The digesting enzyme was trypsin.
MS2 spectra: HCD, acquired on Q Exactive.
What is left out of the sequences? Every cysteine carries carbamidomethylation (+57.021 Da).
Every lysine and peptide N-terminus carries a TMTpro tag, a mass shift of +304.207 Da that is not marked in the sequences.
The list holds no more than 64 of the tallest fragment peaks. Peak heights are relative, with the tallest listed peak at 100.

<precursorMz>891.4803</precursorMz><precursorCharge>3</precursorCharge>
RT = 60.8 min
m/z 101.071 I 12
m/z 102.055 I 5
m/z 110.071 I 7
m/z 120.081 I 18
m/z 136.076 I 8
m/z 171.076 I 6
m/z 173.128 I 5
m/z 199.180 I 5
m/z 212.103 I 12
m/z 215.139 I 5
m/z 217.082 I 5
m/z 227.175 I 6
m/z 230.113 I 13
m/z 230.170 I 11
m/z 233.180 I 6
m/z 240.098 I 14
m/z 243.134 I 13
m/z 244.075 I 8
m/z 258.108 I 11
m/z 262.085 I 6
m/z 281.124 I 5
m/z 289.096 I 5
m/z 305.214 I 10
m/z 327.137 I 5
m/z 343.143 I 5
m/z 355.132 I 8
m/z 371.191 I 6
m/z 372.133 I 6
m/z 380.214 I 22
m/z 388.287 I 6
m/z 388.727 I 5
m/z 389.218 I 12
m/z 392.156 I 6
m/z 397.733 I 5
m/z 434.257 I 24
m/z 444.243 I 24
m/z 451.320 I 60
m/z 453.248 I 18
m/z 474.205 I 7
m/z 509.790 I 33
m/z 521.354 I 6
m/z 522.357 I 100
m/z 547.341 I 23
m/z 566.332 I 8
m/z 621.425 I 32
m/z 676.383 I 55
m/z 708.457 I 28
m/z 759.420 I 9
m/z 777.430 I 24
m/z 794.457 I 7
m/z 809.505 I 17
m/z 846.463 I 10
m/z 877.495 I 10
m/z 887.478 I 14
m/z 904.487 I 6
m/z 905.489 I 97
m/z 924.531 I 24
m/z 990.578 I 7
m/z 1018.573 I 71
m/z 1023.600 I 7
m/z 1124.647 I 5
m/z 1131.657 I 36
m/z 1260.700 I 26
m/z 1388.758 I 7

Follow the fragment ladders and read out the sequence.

A neutral mass of 2671.419 Da follows from the precursor at m/z 891.4803 with charge 3+.

Reading the y ions from the C-terminus, with water plus a proton (19.018) as the start:
y1 451.320: +432.302 = K(+304.21)
y2 522.357: +71.037 = A
y3 621.425: +99.068 = V
y4 708.457: +87.032 = S
y5 809.505: +101.048 = T
y6 924.531: +115.026 = D
y7 1023.600: +99.069 = V
y8 1124.647: +101.047 = T
Delta (MH+ - last y): 1547.78 = an unread stretch

For the b series, read from the N-terminus and start from a proton (1.007):
b1 434.257: +433.250 = E with the terminal +304.21
b2 547.341: +113.084 = L/I
b3 676.383: +129.042 = E
b4 777.430: +101.047 = T
b5 905.489: +128.059 = Q
b6 1018.573: +113.084 = L/I
b7 1131.657: +113.084 = L/I
b8 1260.700: +129.043 = E
b9 1388.758: +128.058 = Q

Across the two ladders, b 1388.758 to the complement of y 1124.647: 160.03 = C(+57.02)

Calculated mass 2671.424 Da; matched peptide ELETQLLEQCTVDTSVAK. Note that the steps do not separate L from I.

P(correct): 99%
What each peak is: {"451.320": "y1 +K", "522.357": "y2 +A", "621.425": "y3 +V", "708.457": "y4 +S", "809.505": "y5 +T", "924.531": "y6 +D", "1023.600": "y7 +V", "1124.647": "y8 +T", "434.257": "b1 +E", "547.341": "b2 +L", "676.383": "b3 +E", "777.430": "b4 +T", "905.489": "b5 +Q", "1018.573": "b6 +L", "1131.657": "b7 +L", "1260.700": "b8 +E", "1388.758": "b9 +Q", "759.420": "b4-H2O", "887.478": "b5-H2O", "877.495": "a5", "990.578": "a6", "199.180": "internal LL-CO", "212.103": "internal TQ-H2O", "215.139": "internal LE-CO", "217.082": "internal DT", "227.175": "internal LL", "230.113": "internal TQ", "240.098": "internal EQ-H2O", "243.134": "internal LE", "244.075": "internal CT-H2O", "258.108": "internal EQ", "262.085": "internal CT", "289.096": "internal QC", "371.191": "internal LEQ", "101.071": "Imm-Q", "102.055": "Imm-E", "305.214": "whole tag"}